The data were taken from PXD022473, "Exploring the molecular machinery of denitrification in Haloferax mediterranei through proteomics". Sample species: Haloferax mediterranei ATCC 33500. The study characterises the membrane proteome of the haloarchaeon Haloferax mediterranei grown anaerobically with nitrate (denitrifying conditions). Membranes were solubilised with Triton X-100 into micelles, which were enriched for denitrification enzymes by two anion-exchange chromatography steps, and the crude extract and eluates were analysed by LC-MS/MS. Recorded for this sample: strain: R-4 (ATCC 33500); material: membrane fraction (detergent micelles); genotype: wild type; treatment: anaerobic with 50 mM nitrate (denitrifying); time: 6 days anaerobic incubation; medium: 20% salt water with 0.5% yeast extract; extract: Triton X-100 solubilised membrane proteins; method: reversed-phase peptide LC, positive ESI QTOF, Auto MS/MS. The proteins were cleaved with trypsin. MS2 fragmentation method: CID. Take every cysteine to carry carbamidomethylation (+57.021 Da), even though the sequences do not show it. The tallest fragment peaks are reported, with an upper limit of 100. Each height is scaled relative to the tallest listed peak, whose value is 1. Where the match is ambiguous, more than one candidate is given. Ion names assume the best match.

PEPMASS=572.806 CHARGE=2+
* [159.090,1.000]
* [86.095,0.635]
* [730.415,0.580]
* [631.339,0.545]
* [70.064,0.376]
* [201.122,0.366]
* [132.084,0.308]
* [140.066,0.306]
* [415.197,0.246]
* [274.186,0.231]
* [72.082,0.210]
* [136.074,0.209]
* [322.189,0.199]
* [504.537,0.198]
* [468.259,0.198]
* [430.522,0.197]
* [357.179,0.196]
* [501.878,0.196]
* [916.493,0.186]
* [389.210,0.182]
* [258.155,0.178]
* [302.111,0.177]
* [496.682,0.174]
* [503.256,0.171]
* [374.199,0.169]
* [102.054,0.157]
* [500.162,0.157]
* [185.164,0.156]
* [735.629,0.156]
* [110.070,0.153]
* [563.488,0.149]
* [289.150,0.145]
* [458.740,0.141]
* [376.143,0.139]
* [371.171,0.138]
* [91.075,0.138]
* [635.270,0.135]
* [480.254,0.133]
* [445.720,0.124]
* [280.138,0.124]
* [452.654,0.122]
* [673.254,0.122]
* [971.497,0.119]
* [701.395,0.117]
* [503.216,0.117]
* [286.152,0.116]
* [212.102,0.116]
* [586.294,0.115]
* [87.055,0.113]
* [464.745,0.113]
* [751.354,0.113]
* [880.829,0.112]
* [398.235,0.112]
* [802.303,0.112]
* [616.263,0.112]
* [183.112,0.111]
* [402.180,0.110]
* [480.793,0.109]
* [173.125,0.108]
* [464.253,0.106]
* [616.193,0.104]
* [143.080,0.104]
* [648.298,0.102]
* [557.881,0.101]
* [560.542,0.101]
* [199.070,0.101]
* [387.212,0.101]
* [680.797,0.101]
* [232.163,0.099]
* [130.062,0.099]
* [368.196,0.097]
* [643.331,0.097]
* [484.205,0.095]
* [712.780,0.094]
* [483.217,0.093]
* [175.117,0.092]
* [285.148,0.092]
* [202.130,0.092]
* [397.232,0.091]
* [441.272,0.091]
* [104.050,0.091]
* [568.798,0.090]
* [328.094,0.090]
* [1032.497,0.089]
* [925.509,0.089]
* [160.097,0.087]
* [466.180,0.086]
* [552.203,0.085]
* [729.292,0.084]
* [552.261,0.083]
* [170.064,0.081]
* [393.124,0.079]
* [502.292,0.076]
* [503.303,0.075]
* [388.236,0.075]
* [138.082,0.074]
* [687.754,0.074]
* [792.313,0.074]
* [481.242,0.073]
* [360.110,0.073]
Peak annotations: imm. V (72.082) | imm. L/I (86.095) | imm. E (102.054) | imm. W (159.090) | y1 (175.117) | a2 (201.122) | y2 (274.186) | y3 (389.210) | b3 (415.197) | y7(2+) (458.740) | y4 (502.292) | y5 (631.339) | y6 (730.415) | y7 (916.493)
Plausible peptides:
#1 LDWVELDVR, 99%
Formula: C52H81N13O16; Theoretical neutral mass: 1143.5924 Da; Intensity explained: 30%; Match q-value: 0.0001; Source protein: Glycerophosphodiester phosphodiesterase (ugpQ, I3R7F3); Protein's organism: Haloferax mediterranei; Residues the ladder does not order: L1-D2